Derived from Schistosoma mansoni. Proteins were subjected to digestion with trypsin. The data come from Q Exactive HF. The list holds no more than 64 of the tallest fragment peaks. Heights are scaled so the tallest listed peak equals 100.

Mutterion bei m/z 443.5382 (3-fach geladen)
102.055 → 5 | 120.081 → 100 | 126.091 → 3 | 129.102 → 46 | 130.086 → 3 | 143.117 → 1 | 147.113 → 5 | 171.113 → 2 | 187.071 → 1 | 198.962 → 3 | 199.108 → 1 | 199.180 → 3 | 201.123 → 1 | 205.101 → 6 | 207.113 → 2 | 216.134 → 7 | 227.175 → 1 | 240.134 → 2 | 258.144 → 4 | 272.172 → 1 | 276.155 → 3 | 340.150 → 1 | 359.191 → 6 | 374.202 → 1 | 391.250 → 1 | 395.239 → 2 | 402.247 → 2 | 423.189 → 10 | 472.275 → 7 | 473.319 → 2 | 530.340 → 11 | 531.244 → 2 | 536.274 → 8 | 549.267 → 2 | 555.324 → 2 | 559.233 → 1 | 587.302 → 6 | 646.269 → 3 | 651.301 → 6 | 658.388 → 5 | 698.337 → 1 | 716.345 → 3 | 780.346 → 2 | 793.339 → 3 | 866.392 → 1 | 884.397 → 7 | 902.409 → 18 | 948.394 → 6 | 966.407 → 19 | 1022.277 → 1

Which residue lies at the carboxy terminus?
Lysine (K)

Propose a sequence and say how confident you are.
- FSKGEEDLM[+15.9949]EK | 99%

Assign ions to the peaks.
- 102.055: imm. E
- 120.081: imm. F
- 129.102: y1-H2O
- 130.086: y1-NH3
- 147.113: y1
- 187.071: GE internal
- 207.113: a2
- 216.134: SK internal
- 258.144: y2-H2O
- 276.155: y2
- 359.191: y3-CH4SO
- 423.189: y3
- 472.275: y4-CH4SO
- 536.274: y4
- 549.267: b5
- 587.302: y5-CH4SO
- 651.301: y5
- 716.345: y6-CH4SO
- 780.346: y6
- 793.339: b7
- 902.409: y8-CH4SO
- 948.394: y8-H2O
- 966.407: y8